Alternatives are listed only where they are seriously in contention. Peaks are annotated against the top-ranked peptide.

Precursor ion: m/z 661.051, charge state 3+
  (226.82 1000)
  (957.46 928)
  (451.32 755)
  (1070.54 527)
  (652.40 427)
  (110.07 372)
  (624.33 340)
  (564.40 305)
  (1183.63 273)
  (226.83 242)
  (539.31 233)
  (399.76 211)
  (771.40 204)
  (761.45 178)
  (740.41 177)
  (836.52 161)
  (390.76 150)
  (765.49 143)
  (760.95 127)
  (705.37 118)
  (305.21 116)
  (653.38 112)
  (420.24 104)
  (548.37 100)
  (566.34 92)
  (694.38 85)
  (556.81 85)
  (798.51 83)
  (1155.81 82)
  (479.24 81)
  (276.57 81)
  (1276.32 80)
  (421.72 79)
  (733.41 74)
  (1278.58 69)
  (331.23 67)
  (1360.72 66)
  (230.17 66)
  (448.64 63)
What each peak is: 451.32 is y(1) | 564.40 is y(2) | 331.23 is y(3)++ | 798.51 is y(4) | 399.76 is y(4)++ | 420.24 is b(1) | 624.33 is b(3) | 771.40 is b(4) | 957.46 is b(6) | 1070.54 is b(7) | 1183.63 is b(8) | 110.07 is Imm-H | 305.21 is tag ion
Possible sequences:
#1 (tmtpro)-DGFFADLIHPLK(tmtpro) | 99%
PTMs: a TMTpro tag on the N-terminus and a TMTpro tag on K12
Formula: C82[13C]14H147N17[15N]4O23
Theoretical neutral mass: 1980.1330 Da
Matched intensity: 51%
Protein match: AMP-ligase (Bd3151, Q6MIK4)
Residues the ladder does not order: G2-F3, A5-D6
Further peaks fit a co-eluting peptide: (tmtpro)-AYILAPVGLNVGDTVISSDK(tmtpro) [z=4] - 539.31 is b(2) | 566.34 is y(2) | 652.40 is b(3) | 740.41 is y(4) | 765.49 is b(4) | 836.52 is b(5)

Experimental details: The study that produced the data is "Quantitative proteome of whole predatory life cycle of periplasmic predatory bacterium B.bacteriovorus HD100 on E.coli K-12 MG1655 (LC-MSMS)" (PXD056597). The sample derives from Bdellovibrio bacteriovorus HD100. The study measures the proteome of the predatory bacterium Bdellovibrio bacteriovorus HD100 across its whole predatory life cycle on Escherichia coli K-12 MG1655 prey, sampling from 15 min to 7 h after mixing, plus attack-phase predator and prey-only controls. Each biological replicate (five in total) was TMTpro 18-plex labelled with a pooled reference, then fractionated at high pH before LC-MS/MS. Conditions of this sample: strain: HD100 and K-12 MG1655; material: cell pellet; genotype: wild type; medium: Ca/HEPES buffer. The digest was prepared with trypsin. Spectra from Orbitrap Fusion Lumos.